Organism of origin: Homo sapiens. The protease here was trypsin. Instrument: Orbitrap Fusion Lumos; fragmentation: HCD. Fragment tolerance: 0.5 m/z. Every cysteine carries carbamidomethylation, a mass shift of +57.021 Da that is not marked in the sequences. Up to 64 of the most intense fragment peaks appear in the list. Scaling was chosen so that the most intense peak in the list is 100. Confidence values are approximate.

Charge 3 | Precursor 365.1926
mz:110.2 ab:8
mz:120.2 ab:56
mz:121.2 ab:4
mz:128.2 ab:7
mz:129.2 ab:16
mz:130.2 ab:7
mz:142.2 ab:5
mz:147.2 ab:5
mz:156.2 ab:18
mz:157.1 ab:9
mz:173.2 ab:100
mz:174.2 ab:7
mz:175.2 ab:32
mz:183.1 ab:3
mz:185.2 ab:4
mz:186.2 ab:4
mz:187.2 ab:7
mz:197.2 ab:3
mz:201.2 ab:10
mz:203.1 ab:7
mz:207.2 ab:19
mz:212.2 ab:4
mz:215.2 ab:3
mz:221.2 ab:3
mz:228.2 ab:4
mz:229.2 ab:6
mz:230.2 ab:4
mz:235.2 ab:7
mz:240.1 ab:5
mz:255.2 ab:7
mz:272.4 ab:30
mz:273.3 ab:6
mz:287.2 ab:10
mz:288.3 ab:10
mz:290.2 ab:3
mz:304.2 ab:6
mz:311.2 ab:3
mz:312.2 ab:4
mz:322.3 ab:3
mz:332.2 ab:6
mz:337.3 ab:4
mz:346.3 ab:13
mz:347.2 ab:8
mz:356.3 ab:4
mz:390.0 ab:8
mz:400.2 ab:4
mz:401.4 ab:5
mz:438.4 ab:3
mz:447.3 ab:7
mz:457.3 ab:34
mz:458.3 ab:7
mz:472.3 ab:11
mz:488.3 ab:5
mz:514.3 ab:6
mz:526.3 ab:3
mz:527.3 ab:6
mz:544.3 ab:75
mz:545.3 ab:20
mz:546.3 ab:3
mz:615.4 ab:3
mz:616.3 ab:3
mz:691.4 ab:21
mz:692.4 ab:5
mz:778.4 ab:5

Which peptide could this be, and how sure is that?
SLDSFSGKPR (firm, 99%)

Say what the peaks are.
120.2,imm(F)
173.2,a2
175.2,y1
183.1,b2-H2O
201.2,b2
255.2,y2-NH3
272.4,y5^2 or y2
346.3,y6^2
400.2,y3
447.3,y8^2
457.3,y4
458.3,y4+i
544.3,y5
545.3,y5+i
691.4,y6
692.4,y6+i
778.4,y7

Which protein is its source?
Ryanodine receptor 1 (RYR1, P21817), residues 416 to 425.

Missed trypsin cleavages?
No, none.